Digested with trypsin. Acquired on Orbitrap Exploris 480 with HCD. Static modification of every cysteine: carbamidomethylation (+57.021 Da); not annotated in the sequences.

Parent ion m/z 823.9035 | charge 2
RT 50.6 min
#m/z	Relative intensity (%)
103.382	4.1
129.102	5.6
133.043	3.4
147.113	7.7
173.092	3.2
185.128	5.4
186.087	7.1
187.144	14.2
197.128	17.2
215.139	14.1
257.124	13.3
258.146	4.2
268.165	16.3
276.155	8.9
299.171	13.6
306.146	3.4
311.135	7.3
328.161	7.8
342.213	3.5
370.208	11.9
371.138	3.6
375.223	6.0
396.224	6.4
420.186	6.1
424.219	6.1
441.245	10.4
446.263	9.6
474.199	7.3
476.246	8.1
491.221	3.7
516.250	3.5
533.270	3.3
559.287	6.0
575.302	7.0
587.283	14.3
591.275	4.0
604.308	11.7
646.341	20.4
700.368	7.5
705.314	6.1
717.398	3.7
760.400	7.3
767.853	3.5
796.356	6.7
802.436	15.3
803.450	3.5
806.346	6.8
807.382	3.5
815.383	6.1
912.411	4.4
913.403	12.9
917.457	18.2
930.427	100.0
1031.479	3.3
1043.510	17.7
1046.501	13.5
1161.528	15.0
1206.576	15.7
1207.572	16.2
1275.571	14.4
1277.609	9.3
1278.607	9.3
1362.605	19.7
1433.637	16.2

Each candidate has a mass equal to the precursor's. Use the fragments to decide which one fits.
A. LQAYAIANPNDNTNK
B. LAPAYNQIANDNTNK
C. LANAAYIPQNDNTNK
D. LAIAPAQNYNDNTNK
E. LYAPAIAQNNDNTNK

C, namely LANAAYIPQNDNTNK.

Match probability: 90%
Ions assigned: y1 +K = 147.113 | y4 +NTN = 476.246 | y5 +D = 591.275 | y6 +N = 705.314 | y8 +PQ = 930.427 | y9 +I = 1043.510 | y10 +Y = 1206.576 | y11 +A = 1277.609 | b2 +LA = 185.128 | b3 +N = 299.171 | b4 +A = 370.208 | b5 +A = 441.245 | b6 +Y = 604.308 | b7 +I = 717.398 | y1-H2O = 129.102 | y8-H2O = 912.411 | y8-NH3 = 913.403 | b5-NH3 = 424.219 | b6-NH3 = 587.283 | b7-NH3 = 700.368 | a4 = 342.213 | internal AN = 186.087 | internal ANA = 257.124 | internal AAY = 306.146 | internal ANAA = 328.161 | internal NAAY = 420.186 | y10 isotope = 1207.572 | y11 isotope = 1278.607
Probable co-eluting peptide: ITASNDEDGVAEAVEK, 2+, precursor 824.39. Ions: b2 = 215.139 | y2 = 276.155 | y3 = 375.223 | y4 = 446.263 | y5 = 575.302 | y6 = 646.341 | y9 = 917.457 | y10 = 1046.501 | y11 = 1161.528 | y12 = 1275.571 | y13 = 1362.605 | y14 = 1433.637